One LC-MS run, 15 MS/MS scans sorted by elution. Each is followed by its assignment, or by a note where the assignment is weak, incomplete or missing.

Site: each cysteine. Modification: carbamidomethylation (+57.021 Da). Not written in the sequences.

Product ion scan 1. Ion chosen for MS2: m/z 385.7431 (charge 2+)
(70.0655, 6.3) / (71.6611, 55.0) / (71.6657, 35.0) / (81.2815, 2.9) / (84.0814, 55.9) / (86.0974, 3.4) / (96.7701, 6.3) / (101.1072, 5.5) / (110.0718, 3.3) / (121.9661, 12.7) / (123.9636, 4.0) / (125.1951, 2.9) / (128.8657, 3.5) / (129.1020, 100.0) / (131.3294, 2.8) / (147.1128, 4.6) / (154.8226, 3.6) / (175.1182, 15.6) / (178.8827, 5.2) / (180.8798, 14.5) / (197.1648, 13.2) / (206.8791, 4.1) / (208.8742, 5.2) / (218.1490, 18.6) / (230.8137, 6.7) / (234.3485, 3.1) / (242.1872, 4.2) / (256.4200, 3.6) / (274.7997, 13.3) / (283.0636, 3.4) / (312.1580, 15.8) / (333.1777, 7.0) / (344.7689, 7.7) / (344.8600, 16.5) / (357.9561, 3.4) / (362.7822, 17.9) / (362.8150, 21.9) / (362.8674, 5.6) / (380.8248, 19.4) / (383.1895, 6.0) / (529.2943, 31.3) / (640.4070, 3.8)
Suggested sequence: KLPVDAK
Confidence: 0.90
Chemical formula: C35H63N9O10
Annotation: 70.0655 immonium P | 84.0814 immonium K-NH3 | 86.0974 immonium L/I | 101.1072 a1 | 129.1020 y1-H2O | 147.1128 y1 | 218.1490 y2 | 242.1872 b2 | 333.1777 y3 | 529.2943 y5

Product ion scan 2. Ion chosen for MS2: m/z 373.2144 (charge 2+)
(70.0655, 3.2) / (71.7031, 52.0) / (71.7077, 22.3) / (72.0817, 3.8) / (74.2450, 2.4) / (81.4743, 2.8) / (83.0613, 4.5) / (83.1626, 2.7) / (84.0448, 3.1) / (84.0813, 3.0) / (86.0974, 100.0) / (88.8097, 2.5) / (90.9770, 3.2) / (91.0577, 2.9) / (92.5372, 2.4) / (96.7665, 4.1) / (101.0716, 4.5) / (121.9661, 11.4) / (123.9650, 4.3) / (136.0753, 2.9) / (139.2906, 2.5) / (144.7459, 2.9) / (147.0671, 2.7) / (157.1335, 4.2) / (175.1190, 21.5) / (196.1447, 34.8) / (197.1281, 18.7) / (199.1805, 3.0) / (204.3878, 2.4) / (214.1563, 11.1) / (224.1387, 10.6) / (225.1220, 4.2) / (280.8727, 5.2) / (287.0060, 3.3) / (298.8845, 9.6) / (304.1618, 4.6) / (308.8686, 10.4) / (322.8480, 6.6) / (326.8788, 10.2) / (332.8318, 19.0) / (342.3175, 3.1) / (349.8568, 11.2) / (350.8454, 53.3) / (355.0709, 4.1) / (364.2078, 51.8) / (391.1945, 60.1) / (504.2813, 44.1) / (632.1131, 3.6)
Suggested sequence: AAVLSER
Confidence: 0.85
Chemical formula: C31H56N10O11
Annotation: 72.0817 immonium V | 84.0448 immonium E-H2O | 86.0974 immonium L/I | 175.1190 y1 | 214.1563 a3 | 224.1387 b3-H2O | 304.1618 y2 | 364.2078 prec-H2O++ | 391.1945 y3 | 504.2813 y4

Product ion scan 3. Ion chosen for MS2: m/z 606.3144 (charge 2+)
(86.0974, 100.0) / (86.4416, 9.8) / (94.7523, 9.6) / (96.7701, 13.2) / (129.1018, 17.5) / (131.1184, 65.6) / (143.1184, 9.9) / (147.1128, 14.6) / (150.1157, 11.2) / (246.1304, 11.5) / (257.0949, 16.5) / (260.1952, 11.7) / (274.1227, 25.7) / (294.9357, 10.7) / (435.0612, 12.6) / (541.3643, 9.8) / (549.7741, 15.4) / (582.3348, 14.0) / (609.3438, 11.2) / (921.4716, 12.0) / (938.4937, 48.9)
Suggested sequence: LCENIANHLK
Confidence: 0.99
Chemical formula: C51H86N16O16S
Annotation: 86.0974 immonium L/I | 129.1018 y1-H2O | 147.1128 y1 | 246.1304 a2 | 260.1952 y2 | 274.1227 b2 | 549.7741 y9++ | 582.3348 y5 | 921.4716 y8-NH3 | 938.4937 y8

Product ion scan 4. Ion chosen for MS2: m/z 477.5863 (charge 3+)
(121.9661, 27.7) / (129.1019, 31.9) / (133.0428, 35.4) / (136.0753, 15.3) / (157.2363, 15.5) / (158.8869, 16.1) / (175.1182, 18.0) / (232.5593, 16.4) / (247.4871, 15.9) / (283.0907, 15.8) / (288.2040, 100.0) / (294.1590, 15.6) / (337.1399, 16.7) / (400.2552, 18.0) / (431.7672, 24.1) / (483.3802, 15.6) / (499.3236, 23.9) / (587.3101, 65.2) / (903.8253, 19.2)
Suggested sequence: KGTLVCANPSDLR
Confidence: 0.90
Chemical formula: C59H103N19O20S
Annotation: 133.0428 immonium C(cam) | 175.1182 y1 | 288.2040 y2 | 294.1590 y5++ | 400.2552 b4 | 499.3236 b5 | 587.3101 y5

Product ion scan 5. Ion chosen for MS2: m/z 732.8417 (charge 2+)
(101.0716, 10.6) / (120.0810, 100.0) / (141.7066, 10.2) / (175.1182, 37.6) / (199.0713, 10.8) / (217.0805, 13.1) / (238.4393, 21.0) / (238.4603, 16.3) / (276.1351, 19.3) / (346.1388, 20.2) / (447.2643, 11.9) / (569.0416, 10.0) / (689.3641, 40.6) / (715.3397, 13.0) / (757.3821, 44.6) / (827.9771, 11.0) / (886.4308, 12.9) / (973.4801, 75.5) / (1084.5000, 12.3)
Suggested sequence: DTFQSEFYSGKR
Confidence: 0.90
Chemical formula: C65H93N17O22
Annotation: 101.0716 immonium Q | 120.0810 immonium F | 175.1182 y1 | 199.0713 b2-H2O | 217.0805 b2 | 276.1351 internal FQ | 346.1388 b3-H2O | 447.2643 y4 | 886.4308 y7 | 973.4801 y8 | 1084.5000 y9-NH3

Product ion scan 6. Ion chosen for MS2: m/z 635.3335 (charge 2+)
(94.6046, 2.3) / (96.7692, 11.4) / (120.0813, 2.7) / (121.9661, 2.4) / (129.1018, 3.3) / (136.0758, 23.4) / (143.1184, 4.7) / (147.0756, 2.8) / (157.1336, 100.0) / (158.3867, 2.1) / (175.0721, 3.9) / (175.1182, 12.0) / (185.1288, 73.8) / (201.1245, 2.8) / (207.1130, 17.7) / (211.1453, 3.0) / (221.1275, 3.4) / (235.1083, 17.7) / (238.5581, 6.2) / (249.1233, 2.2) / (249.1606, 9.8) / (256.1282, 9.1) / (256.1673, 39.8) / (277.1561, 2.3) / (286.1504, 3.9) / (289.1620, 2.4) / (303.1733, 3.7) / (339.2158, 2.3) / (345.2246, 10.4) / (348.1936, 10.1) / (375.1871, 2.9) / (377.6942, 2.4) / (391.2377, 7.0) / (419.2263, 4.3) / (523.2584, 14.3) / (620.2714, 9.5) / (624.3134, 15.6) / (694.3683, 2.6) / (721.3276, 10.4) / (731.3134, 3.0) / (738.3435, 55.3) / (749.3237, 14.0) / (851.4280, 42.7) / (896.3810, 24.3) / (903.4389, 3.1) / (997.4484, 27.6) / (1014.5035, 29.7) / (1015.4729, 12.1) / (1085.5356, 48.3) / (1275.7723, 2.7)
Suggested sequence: AIAYLNTGYQR
Confidence: 0.99
Chemical formula: C57H88N16O17
Annotation: 136.0758 immonium Y | 157.1336 a2 | 175.1182 y1 | 185.1288 b2 | 207.1130 internal AY-CO | 235.1083 internal AY | 249.1606 internal YL-CO | 256.1673 b3 | 277.1561 internal YL | 286.1504 y2-NH3 | 303.1733 y2 | 419.2263 b4 | 523.2584 y4 | 624.3134 y5 | 721.3276 y6-NH3 | 738.3435 y6 | 851.4280 y7 | 1014.5035 y8 | 1085.5356 y9

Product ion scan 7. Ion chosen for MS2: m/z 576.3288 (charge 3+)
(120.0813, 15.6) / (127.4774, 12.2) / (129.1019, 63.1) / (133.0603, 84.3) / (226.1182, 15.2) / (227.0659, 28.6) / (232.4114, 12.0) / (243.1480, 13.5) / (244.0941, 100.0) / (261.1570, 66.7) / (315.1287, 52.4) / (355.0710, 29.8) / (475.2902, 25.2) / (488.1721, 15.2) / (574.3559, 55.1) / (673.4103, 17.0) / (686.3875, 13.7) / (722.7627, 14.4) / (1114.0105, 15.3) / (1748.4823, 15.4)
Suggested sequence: DQAVLQKDGVVVTINK
Confidence: 0.90
Chemical formula: C75H131N21O25
Annotation: 129.1019 y1-H2O | 227.0659 b2-NH3 | 243.1480 y2-H2O | 244.0941 b2 | 261.1570 y2 | 315.1287 b3 | 475.2902 y4 | 574.3559 y5

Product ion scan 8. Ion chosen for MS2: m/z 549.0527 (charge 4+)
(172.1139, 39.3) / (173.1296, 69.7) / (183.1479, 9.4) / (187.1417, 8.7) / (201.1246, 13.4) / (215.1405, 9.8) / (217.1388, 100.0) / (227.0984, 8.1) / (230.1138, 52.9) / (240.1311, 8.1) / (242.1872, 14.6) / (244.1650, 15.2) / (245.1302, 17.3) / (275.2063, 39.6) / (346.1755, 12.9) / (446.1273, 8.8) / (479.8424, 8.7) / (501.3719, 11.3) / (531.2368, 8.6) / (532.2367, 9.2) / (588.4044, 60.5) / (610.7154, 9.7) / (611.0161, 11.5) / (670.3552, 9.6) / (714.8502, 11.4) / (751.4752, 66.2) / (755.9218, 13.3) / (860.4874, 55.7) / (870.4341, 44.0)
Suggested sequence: MLTQPLKESDAEVYSIIKK
Confidence: 0.90
Chemical formula: C98H165N23O31S
Annotation: 217.1388 a2 | 230.1138 internal TQ | 242.1872 internal LK | 245.1302 b2 | 275.2063 y2 | 346.1755 b3 | 501.3719 y4 | 588.4044 y5 | 751.4752 y6

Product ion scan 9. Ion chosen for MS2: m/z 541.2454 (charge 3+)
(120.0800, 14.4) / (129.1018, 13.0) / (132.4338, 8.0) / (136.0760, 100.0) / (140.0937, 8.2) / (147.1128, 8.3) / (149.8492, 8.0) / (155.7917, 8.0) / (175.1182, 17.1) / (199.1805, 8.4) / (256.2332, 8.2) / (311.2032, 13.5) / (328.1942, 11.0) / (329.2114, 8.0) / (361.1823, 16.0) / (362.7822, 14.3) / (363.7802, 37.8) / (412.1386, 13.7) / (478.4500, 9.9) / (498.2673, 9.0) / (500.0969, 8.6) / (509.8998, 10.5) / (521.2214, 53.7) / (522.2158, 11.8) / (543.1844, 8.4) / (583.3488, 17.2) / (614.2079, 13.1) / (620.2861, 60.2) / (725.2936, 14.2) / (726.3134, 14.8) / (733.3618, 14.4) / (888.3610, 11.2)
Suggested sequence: unidentified

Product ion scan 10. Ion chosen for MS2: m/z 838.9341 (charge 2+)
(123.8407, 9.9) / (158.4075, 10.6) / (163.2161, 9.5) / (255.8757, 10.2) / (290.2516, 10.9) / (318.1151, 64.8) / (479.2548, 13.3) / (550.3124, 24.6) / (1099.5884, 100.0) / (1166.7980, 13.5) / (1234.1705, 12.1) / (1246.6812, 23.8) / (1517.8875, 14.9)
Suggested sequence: DAMLFPSFIHSQKR
Confidence: 0.60
Annotation: 318.1151 b3 | 550.3124 y9++ | 1099.5884 y9 | 1246.6812 y10

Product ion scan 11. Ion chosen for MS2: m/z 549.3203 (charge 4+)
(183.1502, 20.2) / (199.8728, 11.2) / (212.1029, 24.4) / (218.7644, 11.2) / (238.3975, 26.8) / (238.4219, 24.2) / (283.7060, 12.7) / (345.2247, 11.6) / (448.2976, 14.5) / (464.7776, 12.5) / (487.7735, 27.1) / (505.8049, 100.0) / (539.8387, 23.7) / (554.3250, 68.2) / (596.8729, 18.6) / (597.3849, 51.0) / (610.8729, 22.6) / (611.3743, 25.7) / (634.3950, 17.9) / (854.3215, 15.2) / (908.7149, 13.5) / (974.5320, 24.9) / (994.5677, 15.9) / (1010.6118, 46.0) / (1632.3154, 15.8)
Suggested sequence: IRLVDIKGDPIPNEQVFIK
Confidence: 0.90
Chemical formula: C101H168N26O28
Annotation: 212.1029 internal PN | 448.2976 b8++ | 487.7735 y8++ | 505.8049 b9++ | 554.3250 b10++ | 610.8729 b11++ | 611.3743 b11++ M+1 | 634.3950 y5 | 974.5320 y8 | 1010.6118 b9

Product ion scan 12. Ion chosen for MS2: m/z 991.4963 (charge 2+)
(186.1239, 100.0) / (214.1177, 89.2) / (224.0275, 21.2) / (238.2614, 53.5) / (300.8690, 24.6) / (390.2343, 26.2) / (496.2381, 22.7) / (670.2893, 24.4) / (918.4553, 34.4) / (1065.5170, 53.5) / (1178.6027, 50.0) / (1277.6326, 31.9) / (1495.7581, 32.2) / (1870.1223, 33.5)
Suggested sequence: NVDGTAFVIFGVQDEDKK
Confidence: 0.90
Chemical formula: C88H136N22O30
Annotation: 186.1239 a2 | 214.1177 b2 | 390.2343 y3 | 918.4553 y8 | 1065.5170 y9 | 1178.6027 y10

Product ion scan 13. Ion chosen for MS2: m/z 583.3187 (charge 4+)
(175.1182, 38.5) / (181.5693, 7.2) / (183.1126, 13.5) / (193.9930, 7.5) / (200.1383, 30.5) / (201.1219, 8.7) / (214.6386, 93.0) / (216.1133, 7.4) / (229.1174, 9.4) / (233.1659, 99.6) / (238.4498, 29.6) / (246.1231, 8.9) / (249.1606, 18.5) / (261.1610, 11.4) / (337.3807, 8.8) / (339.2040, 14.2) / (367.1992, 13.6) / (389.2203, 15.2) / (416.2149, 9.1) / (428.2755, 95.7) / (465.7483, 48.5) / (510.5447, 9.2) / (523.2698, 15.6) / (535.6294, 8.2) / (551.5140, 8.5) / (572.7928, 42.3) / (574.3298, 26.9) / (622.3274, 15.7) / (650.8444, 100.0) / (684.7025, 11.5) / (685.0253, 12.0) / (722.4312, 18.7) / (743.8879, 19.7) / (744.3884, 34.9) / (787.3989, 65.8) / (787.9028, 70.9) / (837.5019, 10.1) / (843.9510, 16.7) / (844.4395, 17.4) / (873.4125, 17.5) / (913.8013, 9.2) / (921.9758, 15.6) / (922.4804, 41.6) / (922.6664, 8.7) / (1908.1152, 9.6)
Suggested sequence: FIQVGVISWGVVDVCKDPRR
Confidence: 0.99
Chemical formula: C105H168N30O28S
Annotation: 175.1182 y1 | 183.1126 internal IS-H2O | 201.1219 internal IS | 214.6386 y3++ | 233.1659 a2 | 261.1610 b2 | 389.2203 b3 | 416.2149 y6++ | 428.2755 y3 | 465.7483 y7++ | 523.2698 y8++ | 572.7928 y9++ | 622.3274 y10++ | 650.8444 y11++ | 743.8879 y12++ | 744.3884 y12++ M+1 | 787.3989 y13++ | 787.9028 y13++ M+1 | 843.9510 y14++ | 921.9758 y16++

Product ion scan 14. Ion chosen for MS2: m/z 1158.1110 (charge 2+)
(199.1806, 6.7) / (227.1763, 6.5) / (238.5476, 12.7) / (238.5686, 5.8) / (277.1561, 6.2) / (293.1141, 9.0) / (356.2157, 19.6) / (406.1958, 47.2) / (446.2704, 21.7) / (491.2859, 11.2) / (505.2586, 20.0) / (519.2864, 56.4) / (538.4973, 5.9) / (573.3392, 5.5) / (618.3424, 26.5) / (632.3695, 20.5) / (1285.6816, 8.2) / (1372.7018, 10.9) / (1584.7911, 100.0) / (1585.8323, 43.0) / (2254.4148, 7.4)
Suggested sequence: IIEYLVPDSGPEQSLLDASLR
Confidence: 0.90
Chemical formula: C103H167N25O35
Annotation: 199.1806 a2 | 227.1763 b2 | 277.1561 internal YL | 293.1141 internal EY | 356.2157 b3 | 406.1958 internal IEY | 446.2704 y4 | 491.2859 a4 | 519.2864 b4 | 632.3695 b5 | 1285.6816 y12 | 1372.7018 y13 | 1584.7911 y15

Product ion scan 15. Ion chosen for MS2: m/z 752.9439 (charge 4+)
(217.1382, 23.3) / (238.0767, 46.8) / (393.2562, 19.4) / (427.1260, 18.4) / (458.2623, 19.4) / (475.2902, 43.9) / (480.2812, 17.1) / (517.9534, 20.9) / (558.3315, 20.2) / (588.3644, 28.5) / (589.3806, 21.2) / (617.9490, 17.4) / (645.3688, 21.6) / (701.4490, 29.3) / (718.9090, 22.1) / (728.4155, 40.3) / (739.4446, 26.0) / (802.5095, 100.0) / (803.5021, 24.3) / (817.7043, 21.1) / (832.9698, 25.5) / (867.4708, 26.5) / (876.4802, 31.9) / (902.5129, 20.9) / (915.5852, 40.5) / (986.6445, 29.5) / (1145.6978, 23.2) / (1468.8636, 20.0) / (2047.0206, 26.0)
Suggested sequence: LALRNPDKNVVFSPLSISAALTILSLGAK
Confidence: 0.90
Chemical formula: C137H234N36O39
Annotation: 458.2623 y5-NH3 | 475.2902 y5 | 517.9534 b14+++ | 588.3644 y6 | 701.4490 y7 | 718.9090 b13-H2O++ | 802.5095 y8 | 832.9698 b15++ | 867.4708 b16-H2O++ | 876.4802 b16++ | 915.5852 y9

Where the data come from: Sampled organism(s): Rattus norvegicus. Sample conditions: treatment: vehicle (DMSO); dose: 0 µM (1% DMSO); time: 24 h. Protease used: trypsin. Which instrument? Q Exactive.